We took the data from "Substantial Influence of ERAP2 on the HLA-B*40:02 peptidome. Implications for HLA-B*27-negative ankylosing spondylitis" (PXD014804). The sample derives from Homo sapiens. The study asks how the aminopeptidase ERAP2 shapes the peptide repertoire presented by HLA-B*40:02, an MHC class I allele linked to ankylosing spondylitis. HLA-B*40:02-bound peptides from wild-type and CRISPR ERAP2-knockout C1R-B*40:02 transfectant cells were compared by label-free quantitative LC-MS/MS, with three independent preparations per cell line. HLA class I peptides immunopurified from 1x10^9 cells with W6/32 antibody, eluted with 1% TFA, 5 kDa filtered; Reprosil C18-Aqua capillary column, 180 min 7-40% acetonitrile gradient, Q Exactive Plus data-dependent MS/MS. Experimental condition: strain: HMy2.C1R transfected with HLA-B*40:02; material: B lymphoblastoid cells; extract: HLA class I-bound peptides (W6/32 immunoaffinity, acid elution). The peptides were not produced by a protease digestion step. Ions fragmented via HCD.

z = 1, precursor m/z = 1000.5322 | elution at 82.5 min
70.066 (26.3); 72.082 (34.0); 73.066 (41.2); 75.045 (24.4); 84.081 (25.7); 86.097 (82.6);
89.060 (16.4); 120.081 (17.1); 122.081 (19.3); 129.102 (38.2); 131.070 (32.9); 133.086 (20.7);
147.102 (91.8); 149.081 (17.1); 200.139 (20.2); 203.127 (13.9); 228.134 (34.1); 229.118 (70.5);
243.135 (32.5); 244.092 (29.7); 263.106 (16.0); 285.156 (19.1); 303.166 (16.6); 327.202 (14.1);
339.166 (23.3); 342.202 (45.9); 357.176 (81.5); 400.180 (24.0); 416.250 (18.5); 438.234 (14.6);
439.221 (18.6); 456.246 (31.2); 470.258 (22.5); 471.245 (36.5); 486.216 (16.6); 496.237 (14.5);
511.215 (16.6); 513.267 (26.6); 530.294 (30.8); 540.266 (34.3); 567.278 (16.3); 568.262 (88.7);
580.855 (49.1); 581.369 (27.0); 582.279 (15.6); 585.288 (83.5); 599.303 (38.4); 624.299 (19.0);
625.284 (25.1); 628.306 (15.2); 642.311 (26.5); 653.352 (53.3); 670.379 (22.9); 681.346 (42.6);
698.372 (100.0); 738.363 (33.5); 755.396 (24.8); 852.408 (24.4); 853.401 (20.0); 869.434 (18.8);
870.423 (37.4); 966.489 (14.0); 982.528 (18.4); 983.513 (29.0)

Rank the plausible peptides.
VEIENLGNL, firm

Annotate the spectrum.
72.08 imm V | 86.10 imm L/I | 228.13 y2-H2O | 229.12 b2 | 243.14 int. EI | 244.09 int. EN | 285.16 y3-H2O | 303.17 y3 | 339.17 int. IEN-H2O | 342.20 b3 | 357.18 int. IEN | 416.25 y4 | 470.26 int. IENL | 471.25 b4 | 486.22 int. EIEN | 513.27 y5-NH3 | 530.29 y5 | 567.28 b5-H2O | 568.26 b5-NH3 | 585.29 b5 | 642.31 y6-NH3 | 670.38 a6 | 681.35 b6-NH3 | 698.37 b6 | 738.36 b7-NH3 | 755.40 b7 | 852.41 b8-NH3 | 869.43 b8 | 982.53 p-H2O | 983.51 p-NH3

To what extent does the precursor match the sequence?
The error is +1.2 ppm, given a calculated m/z of 1000.5310.

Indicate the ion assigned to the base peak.
The signal at m/z 698.372 is annotated b6: the first 6 residues (VEIENL), charge 1+.

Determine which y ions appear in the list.
y3, y4 and y5.